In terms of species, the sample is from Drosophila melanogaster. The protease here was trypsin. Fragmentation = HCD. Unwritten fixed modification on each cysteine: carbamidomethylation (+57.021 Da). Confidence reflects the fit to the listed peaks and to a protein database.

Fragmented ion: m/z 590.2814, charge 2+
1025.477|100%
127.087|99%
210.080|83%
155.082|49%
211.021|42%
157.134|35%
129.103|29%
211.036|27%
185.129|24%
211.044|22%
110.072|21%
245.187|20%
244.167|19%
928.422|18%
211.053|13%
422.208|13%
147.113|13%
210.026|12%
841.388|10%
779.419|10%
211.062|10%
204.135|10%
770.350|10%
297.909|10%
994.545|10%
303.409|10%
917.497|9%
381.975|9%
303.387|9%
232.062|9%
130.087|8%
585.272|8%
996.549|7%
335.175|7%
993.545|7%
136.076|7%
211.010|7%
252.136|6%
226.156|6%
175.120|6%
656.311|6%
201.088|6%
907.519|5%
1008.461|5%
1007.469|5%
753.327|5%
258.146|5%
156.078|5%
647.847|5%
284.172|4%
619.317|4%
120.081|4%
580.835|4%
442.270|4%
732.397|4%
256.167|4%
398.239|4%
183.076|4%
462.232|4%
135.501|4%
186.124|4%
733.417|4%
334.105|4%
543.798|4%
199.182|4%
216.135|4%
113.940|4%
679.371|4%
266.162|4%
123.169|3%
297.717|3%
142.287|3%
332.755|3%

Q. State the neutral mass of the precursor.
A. Applying (m/z − 1.00728) × 2 yields 1178.548 Da.

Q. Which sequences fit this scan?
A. {"GPPSANAYSMGK": 0.99}

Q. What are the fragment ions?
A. 127.087 a(2), 129.103 y(1)-18, 130.087 y(1)-17, 136.076 imm(Y), 147.113 y(1), 155.082 b(2), 186.124 y(2)-18, 204.135 y(2), 252.136 b(3), 335.175 y(3), 422.208 y(4), 585.272 y(5), 656.311 y(6), 753.327 y(7)-17, 770.350 y(7), 841.388 y(8), 928.422 y(9), 1007.469 y(10)-18, 1025.477 y(10)

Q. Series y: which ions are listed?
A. y1, y2, y3, y4, y5, y6, y7, y8, y9 and y10.

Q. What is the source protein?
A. RH72958p (Dmel\CG2076, Q9VZ34), residues 68 to 79.